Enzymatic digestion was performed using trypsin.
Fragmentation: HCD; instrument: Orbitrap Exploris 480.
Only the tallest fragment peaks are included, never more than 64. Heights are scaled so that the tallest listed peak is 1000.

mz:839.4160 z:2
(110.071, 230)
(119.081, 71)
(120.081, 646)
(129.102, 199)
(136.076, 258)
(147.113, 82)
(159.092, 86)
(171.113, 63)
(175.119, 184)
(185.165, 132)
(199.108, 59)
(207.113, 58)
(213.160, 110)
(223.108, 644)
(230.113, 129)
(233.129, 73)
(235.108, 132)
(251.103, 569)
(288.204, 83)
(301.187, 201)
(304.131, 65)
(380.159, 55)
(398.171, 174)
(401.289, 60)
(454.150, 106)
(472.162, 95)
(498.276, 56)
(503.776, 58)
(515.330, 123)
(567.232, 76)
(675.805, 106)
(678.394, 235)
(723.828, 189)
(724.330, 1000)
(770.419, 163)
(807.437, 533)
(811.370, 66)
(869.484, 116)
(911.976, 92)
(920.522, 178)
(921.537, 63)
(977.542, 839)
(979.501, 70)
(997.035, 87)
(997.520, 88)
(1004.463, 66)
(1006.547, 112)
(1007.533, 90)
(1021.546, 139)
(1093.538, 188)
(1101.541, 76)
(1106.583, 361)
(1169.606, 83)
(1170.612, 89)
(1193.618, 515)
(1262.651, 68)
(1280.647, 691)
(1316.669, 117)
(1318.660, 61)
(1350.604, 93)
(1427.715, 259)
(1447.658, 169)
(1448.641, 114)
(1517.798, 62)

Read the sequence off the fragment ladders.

Since the precursor at m/z 839.4160 has charge 2+, its neutral mass is 1676.817 Da.

y series, reading in from the C-terminus, initial value water plus a proton (19.018):
y1 175.119: +156.101 = R
y2 288.204: +113.085 = L/I
y3 401.289: +113.085 = L/I
y4 515.330: +114.041 = N
y5 678.394: +163.064 = Y
y6 807.437: +129.043 = E
y7 920.522: +113.085 = L/I
y8 977.542: +57.020 = G
y9 1106.583: +129.041 = E
y10 1193.618: +87.035 = S
y11 1280.647: +87.029 = S
y12 1427.715: +147.068 = F
Subtracting the last y ion from MH+: 250.11 = a gap consistent with S + Y

b series read N-terminus first; origin at a proton (1.007):
b2 251.103: +250.096 = a gap consistent with S + Y
b3 398.171: +147.068 = F

The steps fix (250.096 Da)FSSEGLEYNLLR, where a mass stands for residues that they leave open. Leu and Ile weigh the same, so both are written L.

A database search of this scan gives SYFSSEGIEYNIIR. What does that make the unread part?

SY weighs 250.095, for the gap of 250.096.
The whole peptide comes to 1676.805 Da, against 1676.817 measured.

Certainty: 99%
Peak identities: F immonium at 120.081; Y immonium at 136.076; internal-GI at 171.113; y1 at 175.119; internal-FS-CO at 207.113; a2 at 223.108; internal-FS at 235.108; b2 at 251.103; y2 at 288.204; b3-H2O at 380.159; b3 at 398.171; y3 at 401.289; y4 at 515.330; y5 at 678.394; y6 at 807.437; y7 at 920.522; y8 at 977.542; y9 at 1106.583; y10 at 1193.618; y11 at 1280.647; y12 at 1427.715